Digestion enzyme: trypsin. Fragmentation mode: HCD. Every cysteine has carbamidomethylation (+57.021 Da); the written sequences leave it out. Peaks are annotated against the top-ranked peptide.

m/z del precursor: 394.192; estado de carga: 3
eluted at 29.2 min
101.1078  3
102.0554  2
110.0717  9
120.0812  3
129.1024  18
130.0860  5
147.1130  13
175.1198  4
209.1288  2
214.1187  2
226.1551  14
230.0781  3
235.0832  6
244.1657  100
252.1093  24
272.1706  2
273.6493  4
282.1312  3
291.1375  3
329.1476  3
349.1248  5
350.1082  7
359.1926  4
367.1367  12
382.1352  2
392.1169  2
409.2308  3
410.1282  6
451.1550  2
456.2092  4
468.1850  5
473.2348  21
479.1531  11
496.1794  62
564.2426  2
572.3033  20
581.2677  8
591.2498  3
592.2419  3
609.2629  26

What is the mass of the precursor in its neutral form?
1179.554 Da, i.e. (m/z − 1.00728) × 3.

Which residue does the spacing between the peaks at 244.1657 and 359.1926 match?
Subtraction gives 115.0269, which matches the residue mass of aspartate (D) (115.0269).

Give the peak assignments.
147.11,y1+ +K
244.17,y2+ +P
359.19,y3+ +D
473.23,y4+ +N
572.30,y5+ +V
252.11,b2+ +NH
367.14,b3+ +D
496.18,b4+ +E
609.26,b5+ +I
129.10,y1-H2O+
130.09,y1-NH3+
226.16,y2-H2O+
456.21,y4-NH3+
235.08,b2-NH3+
349.12,b3-H2O+
350.11,b3-NH3+
479.15,b4-NH3+
591.25,b5-H2O+
592.24,b5-NH3+
468.19,a4+
581.27,a5+
214.12,internal VN
230.08,internal ND
329.15,internal VND
382.14,internal HDE
101.11,imm K
102.06,imm E
110.07,imm H

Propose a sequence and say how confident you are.
NHDEIVNDPK
Confidence: 99%

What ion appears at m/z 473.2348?
Ion: y4+. m/z: 473.2348. Corresponds to the last 4 residues (NDPK), charge 1+.

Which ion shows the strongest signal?
m/z 244.1657 is identified as y2+, representing the last 2 residues (PK), charge 1+.

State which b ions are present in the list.
b2, b3, b4 and b5.